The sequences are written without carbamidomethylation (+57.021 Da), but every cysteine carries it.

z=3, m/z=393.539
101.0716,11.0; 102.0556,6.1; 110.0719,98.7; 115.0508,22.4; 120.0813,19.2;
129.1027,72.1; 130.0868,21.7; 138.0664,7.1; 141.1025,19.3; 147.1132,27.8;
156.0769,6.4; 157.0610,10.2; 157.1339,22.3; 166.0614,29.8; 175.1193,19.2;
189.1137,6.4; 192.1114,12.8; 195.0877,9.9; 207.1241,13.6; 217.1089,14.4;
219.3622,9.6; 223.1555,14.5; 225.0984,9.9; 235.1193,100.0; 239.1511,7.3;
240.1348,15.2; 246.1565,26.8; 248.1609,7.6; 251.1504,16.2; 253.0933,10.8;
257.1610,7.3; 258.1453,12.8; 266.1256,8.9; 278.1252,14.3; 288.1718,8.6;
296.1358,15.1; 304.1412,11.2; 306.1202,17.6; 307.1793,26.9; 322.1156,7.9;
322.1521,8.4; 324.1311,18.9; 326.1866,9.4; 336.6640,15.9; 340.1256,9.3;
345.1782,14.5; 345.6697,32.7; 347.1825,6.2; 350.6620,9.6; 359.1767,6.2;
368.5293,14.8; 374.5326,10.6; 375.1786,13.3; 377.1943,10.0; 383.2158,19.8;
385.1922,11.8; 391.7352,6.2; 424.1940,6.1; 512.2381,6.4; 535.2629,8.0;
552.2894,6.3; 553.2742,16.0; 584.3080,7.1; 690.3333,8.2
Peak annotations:
- immonium H, 110.07
- y1, 175.12
- y3^2, 192.11
- y2, 246.16
- b3-18, 322.12
- y7^3, 326.19
- b3, 340.13
- y3, 383.22
Assignment: SDHLTK[GG]HAR
Reliability: very high
Modifications: a diglycine remnant of ubiquitin on K6 | Elemental formula: C48H79N19O16 | Share of listed intensity explained: 19% | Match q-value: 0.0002 | Precursor neutral mass: 1177.595 Da

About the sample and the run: Sample origin: Homo sapiens. Lysis in SDC buffer, reduction/alkylation, trypsin/LysC digestion; basic reversed-phase fractionation into 96 fractions concatenated into pools; K-ε-GG antibody diGly enrichment; nanoLC (50 cm C18) on Q Exactive HF-X, DDA Top12 HCD for library. Experimental condition: strain: U2OS; material: cells; treatment: MG132 (proteasome inhibitor); dose: 10 µM; time: 4 h; medium: DMEM with 10% fetal bovine serum; extract: diGly (K-ε-GG) antibody enrichment; fraction: pool P1. Peptides were produced with trypsin as the protease. The technique used to fragment the peptides was HCD.